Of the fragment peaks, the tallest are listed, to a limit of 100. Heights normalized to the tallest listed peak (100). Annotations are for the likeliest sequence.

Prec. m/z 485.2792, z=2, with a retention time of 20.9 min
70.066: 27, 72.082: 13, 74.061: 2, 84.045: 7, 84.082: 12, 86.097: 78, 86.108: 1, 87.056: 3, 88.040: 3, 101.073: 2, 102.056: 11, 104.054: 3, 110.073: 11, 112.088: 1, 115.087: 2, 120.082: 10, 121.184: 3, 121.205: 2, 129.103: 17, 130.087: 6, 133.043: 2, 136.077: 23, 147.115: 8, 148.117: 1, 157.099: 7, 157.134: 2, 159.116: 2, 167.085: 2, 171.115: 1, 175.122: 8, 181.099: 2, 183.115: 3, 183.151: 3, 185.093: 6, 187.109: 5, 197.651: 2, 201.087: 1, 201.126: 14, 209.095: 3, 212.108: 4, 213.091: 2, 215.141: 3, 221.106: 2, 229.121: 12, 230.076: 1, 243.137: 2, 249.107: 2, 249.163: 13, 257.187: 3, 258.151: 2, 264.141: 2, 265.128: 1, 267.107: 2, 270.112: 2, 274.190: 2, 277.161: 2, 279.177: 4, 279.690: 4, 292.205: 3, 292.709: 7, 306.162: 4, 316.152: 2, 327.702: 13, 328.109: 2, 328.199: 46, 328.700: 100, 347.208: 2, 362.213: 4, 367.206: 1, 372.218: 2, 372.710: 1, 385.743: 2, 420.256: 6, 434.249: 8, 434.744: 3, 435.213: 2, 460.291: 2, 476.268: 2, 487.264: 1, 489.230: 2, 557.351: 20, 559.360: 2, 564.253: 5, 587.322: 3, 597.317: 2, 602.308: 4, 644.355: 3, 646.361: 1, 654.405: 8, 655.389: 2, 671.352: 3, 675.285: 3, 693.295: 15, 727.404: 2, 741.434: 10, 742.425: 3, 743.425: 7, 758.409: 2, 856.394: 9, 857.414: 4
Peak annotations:
m/z 86.097: imm L/I
m/z 70.066: imm P
m/z 557.351: y5
m/z 201.126: a2
m/z 327.702: y6++
m/z 229.121: b2
m/z 741.434: y7
m/z 175.122: y1
m/z 654.405: y6
m/z 362.213: y7-H2O++
m/z 279.177: y5++
m/z 88.040: imm D
m/z 476.268: prec-H2O++
m/z 316.152: b3
m/z 347.208: y3
m/z 460.291: y4
m/z 74.061: imm T
m/z 112.088: imm R-NH3
Ranked matches:
1. IDSPPITAR (fair, 70%)
Precursor neutral mass: 968.544 Da

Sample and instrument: The sample originates from Homo sapiens. The sample: strain: HK-2; material: cells; treatment: sodium oxalate. The proteins had been digested by trypsin. The measurements used Q Exactive as the mass spectrometer and HCD for fragmentation.